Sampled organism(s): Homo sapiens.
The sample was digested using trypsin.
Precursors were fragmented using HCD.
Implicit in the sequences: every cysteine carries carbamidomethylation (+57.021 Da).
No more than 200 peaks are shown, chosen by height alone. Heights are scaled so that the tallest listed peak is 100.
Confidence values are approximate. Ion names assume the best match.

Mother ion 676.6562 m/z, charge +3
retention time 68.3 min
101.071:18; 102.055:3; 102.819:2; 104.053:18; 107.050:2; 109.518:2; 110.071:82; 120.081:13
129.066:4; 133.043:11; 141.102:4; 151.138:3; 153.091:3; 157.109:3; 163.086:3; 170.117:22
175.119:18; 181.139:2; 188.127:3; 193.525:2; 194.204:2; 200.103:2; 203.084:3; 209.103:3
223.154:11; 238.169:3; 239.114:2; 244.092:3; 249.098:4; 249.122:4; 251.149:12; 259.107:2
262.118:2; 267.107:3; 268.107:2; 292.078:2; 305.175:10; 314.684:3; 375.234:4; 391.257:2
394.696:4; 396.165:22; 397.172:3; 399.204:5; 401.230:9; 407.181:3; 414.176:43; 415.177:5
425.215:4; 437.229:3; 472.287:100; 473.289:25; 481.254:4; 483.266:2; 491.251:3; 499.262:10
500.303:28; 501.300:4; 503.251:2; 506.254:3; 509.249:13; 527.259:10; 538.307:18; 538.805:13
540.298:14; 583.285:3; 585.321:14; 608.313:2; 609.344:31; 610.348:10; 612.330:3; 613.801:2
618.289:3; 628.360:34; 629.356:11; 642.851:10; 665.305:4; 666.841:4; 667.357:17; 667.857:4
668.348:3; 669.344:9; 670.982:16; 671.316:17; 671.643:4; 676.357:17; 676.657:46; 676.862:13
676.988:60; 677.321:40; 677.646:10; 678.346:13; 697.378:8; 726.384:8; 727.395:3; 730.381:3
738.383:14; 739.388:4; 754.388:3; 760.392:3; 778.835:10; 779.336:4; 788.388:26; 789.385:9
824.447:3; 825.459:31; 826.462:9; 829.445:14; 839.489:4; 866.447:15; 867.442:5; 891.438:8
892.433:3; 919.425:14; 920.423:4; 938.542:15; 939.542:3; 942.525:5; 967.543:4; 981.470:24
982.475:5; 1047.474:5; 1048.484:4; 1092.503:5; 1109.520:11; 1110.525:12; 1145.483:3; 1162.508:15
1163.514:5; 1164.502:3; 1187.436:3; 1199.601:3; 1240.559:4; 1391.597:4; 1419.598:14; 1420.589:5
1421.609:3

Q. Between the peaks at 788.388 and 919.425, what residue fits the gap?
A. The interval measures 131.037 and matches methionine (M), residue mass 131.040.

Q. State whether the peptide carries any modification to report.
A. No, none to report.

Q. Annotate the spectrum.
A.
101.071 immonium Q
102.055 immonium E
104.053 immonium M
110.071 immonium H
133.043 immonium C(cam)
157.109 y1-18
175.119 y1
239.114 internal-EH-28
244.092 internal-QD
249.098 internal-EH-18
267.107 internal-EH
292.078 internal-CM
305.175 y5^2+
314.684 b5^2+
375.234 y3
394.696 b6^2+
401.230 b3
425.215 y7-17^2+
472.287 y4
473.289 y4 isotope
483.266 b4-17
500.303 b4
609.344 y5
610.348 y5 isotope
628.360 b5
670.982 precursor-17^3+
671.316 precursor-17^3+ isotope
676.657 precursor^3+
676.988 precursor^3+ isotope
677.321 precursor^3+ 2nd isotope
738.383 y6
739.388 y6 isotope
760.392 a6
778.835 b12^2+
779.336 b12^2+ isotope
788.388 b6
789.385 b6 isotope
866.447 y7
919.425 b7
920.423 b7 isotope
981.470 y8
982.475 y8 isotope
1047.474 b8
1048.484 b8 isotope
1092.503 y9-17
1109.520 y9
1110.525 y9 isotope
1145.483 b9-17
1162.508 b9
1163.514 b9 isotope
1240.559 y10
1419.598 b11

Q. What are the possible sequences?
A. RMLVQCMQDQEHPSIR, confident

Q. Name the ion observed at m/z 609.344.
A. The peak at m/z 609.344 comes from y5, that is, the last 5 residues (HPSIR), charge 1+.

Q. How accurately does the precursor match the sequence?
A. The computed m/z is 676.6572; the error is therefore -1.6 ppm.